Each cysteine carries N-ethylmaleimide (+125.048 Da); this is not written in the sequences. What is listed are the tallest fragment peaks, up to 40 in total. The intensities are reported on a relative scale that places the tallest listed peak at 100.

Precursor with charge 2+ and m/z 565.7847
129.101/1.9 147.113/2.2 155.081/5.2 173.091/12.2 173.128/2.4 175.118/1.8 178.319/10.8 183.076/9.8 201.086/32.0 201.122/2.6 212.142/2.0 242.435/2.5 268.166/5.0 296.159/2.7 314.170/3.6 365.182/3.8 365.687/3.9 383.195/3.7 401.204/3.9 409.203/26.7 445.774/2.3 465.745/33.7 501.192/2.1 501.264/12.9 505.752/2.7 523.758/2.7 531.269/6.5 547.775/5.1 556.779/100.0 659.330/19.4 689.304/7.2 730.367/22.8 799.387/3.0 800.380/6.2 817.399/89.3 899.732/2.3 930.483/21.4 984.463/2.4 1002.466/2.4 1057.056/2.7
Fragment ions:
y1 +K: 147.113
y3 +CR: 531.269
y4 +Q: 659.330
y5 +A: 730.367
y5++: 365.687
y6 +S: 817.399
y6++: 409.203
y7 +I: 930.483
y7++: 465.745
y8++ +A: 501.264
b2 +EA: 201.086
b3 +I: 314.170
b4 +S: 401.204
b8: 984.463
y1-H2O: 129.101
y6-H2O: 799.387
y6-NH3: 800.380
b2-H2O: 183.076
b3-H2O: 296.159
b4-H2O: 383.195
a2: 173.091
prec-H2O++: 556.779
int(IS-CO): 173.128
int(IS): 201.122
Proposed peptides:
1) EAISAQCRK	firm
Modified residues: only the fixed ones | Elemental formula: C46H79N15O16S | Calculated monoisotopic mass: 1129.5550 Da | Precursor mass error: -0.1 ppm | Matched intensity: 88% | Bond coverage: 7 of 8 | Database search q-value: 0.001

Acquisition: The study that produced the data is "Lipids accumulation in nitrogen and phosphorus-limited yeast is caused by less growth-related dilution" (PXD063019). Species listed for the study: Yarrowia lipolytica and Rhodotorula toruloides. The sample: strain: IFO0880; material: cells; method: label-free data-dependent acquisition, Orbitrap Fusion Lumos. Proteins were proteolysed with trypsin. Peptides were fragmented with HCD.